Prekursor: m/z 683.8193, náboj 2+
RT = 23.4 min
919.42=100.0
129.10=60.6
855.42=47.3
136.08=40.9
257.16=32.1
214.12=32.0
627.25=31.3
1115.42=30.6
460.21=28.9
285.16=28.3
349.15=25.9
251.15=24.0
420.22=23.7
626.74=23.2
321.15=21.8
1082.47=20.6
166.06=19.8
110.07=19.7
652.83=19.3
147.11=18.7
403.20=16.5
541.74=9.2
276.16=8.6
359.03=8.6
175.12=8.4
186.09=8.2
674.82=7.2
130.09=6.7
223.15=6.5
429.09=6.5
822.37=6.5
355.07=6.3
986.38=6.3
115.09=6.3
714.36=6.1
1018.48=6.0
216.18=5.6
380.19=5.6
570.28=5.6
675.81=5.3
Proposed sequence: VGGAYPEM[Oxidation]AAQEK
Estimated confidence: fairly confident
Mods: oxidation on M8
Molecular formula: C58H91N15O21S
Error: +0.4 ppm
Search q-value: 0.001
Measured neutral mass: 1365.624 Da
Fragment matches:
m/z 147.11: y1
m/z 822.37: y7
m/z 919.42: y8
m/z 460.21: y8²⁺
m/z 1082.47: y9
m/z 541.74: y9²⁺
m/z 214.12: b3
m/z 285.16: b4
m/z 130.09: y1-NH3
m/z 855.42: y8-CH4SO
m/z 1018.48: y9-CH4SO
m/z 129.10: a2
m/z 257.16: a4
m/z 674.82: precursor-H2O²⁺
m/z 186.09: int GGA
m/z 349.15: int GGAY
m/z 136.08: Y immonium

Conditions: Organism: Nasonia vitripennis. Protease for the digest: trypsin. These spectra were measured on Q Exactive HF.